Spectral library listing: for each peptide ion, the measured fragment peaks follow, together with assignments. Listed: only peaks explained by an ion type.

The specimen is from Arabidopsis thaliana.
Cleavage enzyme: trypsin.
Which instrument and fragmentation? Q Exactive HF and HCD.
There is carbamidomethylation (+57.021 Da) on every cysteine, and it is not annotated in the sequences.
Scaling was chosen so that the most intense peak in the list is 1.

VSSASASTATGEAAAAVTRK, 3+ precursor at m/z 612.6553
> m/z:159.077, h:0.25, ann:internal SA
> m/z:159.113, h:0.48, ann:a2
> m/z:169.097, h:0.18, ann:b2-H2O
> m/z:187.108, h:0.38, ann:b2
> m/z:228.098, h:0.28, ann:internal SSA-H2O
> m/z:246.108, h:0.19, ann:internal SSA
> m/z:256.129, h:0.46, ann:b3-H2O
> m/z:274.139, h:0.10, ann:b3
> m/z:327.165, h:0.13, ann:b4-H2O
> m/z:329.147, h:0.09, ann:internal GEAA
> m/z:404.262, h:0.23, ann:y3
> m/z:414.200, h:0.07, ann:b5-H2O
> m/z:487.274, h:0.09, ann:y10^2
> m/z:503.330, h:0.24, ann:y4
> m/z:537.799, h:0.19, ann:y11^2
> m/z:573.321, h:0.19, ann:y12^2
> m/z:574.368, h:0.47, ann:y5
> m/z:614.838, h:0.07, ann:y13-H2O^2
> m/z:623.842, h:0.23, ann:y13^2
> m/z:645.404, h:0.60, ann:y6
> m/z:658.355, h:0.10, ann:y14-H2O^2
> m/z:667.358, h:0.52, ann:y14^2
> m/z:693.875, h:0.07, ann:y15-H2O^2
> m/z:702.876, h:0.26, ann:y15^2
> m/z:716.441, h:0.59, ann:y7
> m/z:737.388, h:0.16, ann:y16-H2O^2
> m/z:746.395, h:0.55, ann:y16^2
> m/z:781.913, h:0.21, ann:y17^2
> m/z:787.479, h:0.61, ann:y8
> m/z:825.427, h:0.36, ann:y18^2
> m/z:859.939, h:0.08, ann:y19-H2O^2
> m/z:868.944, h:0.30, ann:y19^2
> m/z:916.530, h:0.25, ann:y9
> m/z:973.543, h:0.97, ann:y10
> m/z:1074.592, h:1.00, ann:y11
> m/z:1145.630, h:0.51, ann:y12
> m/z:1246.674, h:0.27, ann:y13
> m/z:1333.705, h:0.26, ann:y14
Conf.: 99%

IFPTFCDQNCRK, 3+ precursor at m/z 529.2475
> m/z:147.113, h:0.04, ann:y1
> m/z:171.113, h:0.46, ann:internal PT-CO
> m/z:181.097, h:0.25, ann:internal PT-H2O
> m/z:199.108, h:0.34, ann:internal PT
> m/z:221.128, h:0.34, ann:internal TF-CO
> m/z:231.112, h:0.03, ann:internal TF-H2O
> m/z:233.165, h:1.00, ann:a2
> m/z:249.123, h:0.05, ann:internal TF
> m/z:261.160, h:0.18, ann:b2
> m/z:276.065, h:0.08, ann:internal CD
> m/z:303.213, h:0.06, ann:y2
> m/z:308.106, h:0.07, ann:internal FC
> m/z:328.165, h:0.15, ann:internal FPT-H2O
> m/z:344.664, h:0.09, ann:y5-NH3^2
> m/z:346.176, h:0.07, ann:internal FPT
> m/z:353.178, h:0.06, ann:y5^2
> m/z:423.135, h:0.05, ann:internal FCD
> m/z:442.530, h:0.22, ann:y10^3
> m/z:463.245, h:0.10, ann:y3
> m/z:482.195, h:0.04, ann:y7-NH3^2
> m/z:490.705, h:0.34, ann:y7^2
> m/z:506.207, h:0.03, ann:internal PTFC
> m/z:555.727, h:0.05, ann:y8-NH3^2
> m/z:560.259, h:0.07, ann:y4-NH3
> m/z:564.240, h:0.53, ann:y8^2
> m/z:577.290, h:0.17, ann:y4
> m/z:605.763, h:0.05, ann:y9-H2O^2
> m/z:614.764, h:0.64, ann:y9^2
> m/z:621.234, h:0.13, ann:internal PTFCD
> m/z:654.284, h:0.05, ann:y10-H2O^2
> m/z:654.780, h:0.12, ann:y10-NH3^2
> m/z:663.290, h:0.75, ann:y10^2
> m/z:688.321, h:0.12, ann:y5-NH3
> m/z:705.346, h:0.41, ann:y5
> m/z:736.827, h:0.05, ann:y11^2
> m/z:802.361, h:0.04, ann:y6-H2O
> m/z:803.349, h:0.09, ann:y6-NH3
> m/z:820.373, h:0.44, ann:y6
> m/z:963.380, h:0.11, ann:y7-NH3
> m/z:980.404, h:0.63, ann:y7
> m/z:1110.446, h:0.08, ann:y8-NH3
> m/z:1127.473, h:0.48, ann:y8
> m/z:1210.521, h:0.05, ann:y9-H2O
> m/z:1211.502, h:0.06, ann:y9-NH3
> m/z:1228.521, h:0.32, ann:y9
Conf.: 99%